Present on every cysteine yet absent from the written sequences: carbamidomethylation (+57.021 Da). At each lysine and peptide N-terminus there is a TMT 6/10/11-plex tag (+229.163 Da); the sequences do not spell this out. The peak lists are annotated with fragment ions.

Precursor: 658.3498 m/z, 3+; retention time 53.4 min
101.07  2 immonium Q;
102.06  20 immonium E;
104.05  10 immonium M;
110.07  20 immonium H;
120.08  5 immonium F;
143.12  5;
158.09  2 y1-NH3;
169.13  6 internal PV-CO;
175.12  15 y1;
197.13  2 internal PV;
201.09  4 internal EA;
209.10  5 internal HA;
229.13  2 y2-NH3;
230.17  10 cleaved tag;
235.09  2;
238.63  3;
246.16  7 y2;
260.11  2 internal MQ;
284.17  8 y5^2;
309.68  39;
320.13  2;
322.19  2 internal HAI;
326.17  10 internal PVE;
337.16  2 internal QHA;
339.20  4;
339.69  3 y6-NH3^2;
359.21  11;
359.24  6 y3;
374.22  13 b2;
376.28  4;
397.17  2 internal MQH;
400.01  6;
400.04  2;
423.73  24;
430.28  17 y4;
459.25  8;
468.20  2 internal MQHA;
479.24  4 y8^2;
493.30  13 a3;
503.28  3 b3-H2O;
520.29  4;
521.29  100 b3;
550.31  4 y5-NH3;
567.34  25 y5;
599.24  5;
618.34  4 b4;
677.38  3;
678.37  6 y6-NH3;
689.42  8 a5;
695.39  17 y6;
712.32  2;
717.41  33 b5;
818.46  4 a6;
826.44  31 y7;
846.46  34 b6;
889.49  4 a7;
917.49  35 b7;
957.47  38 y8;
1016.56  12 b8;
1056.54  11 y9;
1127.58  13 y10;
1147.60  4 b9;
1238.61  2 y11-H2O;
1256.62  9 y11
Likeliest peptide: GSFPVEAVMMQHAIAR (confident)
Modifications: only the fixed ones
Precursor mass error: +2.5 ppm
Matched intensity: 83%
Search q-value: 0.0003
Observed mass: 1972.028 Da

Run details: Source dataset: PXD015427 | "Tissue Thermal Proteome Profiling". Source organism: Rattus norvegicus. Thermal proteome profiling is applied to tissues from animals dosed with the histone deacetylase inhibitor panobinostat, and to whole blood, to map proteome-wide thermal stability and organ-specific target and off-target engagement. Samples heated across a temperature range are multiplexed with TMT10 labels, so each run holds several temperature points. Proteolysis: trypsin. Run on Q Exactive, fragmented with HCD.